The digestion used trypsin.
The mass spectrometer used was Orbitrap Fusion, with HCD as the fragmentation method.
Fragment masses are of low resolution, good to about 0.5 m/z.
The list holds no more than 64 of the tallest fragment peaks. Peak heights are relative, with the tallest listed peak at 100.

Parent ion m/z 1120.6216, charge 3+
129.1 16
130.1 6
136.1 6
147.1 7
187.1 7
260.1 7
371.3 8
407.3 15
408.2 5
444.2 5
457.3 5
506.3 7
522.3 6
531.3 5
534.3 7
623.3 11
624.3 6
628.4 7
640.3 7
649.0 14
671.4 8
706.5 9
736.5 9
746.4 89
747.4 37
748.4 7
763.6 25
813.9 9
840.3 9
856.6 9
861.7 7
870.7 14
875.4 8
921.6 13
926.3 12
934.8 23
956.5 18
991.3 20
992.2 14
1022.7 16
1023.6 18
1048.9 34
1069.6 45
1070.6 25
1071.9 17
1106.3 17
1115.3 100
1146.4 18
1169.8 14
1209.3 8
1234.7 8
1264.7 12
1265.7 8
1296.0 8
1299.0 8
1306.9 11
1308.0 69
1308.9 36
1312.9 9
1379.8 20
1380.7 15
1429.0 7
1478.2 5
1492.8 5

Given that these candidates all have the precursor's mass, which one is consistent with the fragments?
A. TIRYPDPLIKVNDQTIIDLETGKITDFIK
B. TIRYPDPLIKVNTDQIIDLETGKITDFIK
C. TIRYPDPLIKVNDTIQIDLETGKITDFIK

Which one? C, TIRYPDPLIKVNDTIQIDLETGKITDFIK.

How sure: 0.99
Peak labels:
y1-H2O: 129.1
Y immonium: 136.1
y1: 147.1
a2: 187.1
y2: 260.1
b3: 371.3
y3: 407.3
y3 13C: 408.2
a4: 506.3
y4: 522.3
b4: 534.3
y5: 623.3
b11++: 649.0
y6: 736.5
b6: 746.4
b6 13C: 747.4
b13++: 763.6
b14++ or b21+++: 813.9
b15-H2O++: 861.7
b15++: 870.7
y8: 921.6
b16++: 934.8
b8: 956.5
b17++: 991.3
y9: 1022.7
y18-H2O++: 1023.6
b18++: 1048.9
b9: 1069.6
b9 13C: 1070.6
y20++: 1146.4
b20++ or a10: 1169.8
y11: 1264.7
y11 13C: 1265.7
y23-H2O++: 1299.0
y23++: 1308.0
b23++: 1312.9
y12: 1379.8
y12 13C: 1380.7
y13: 1492.8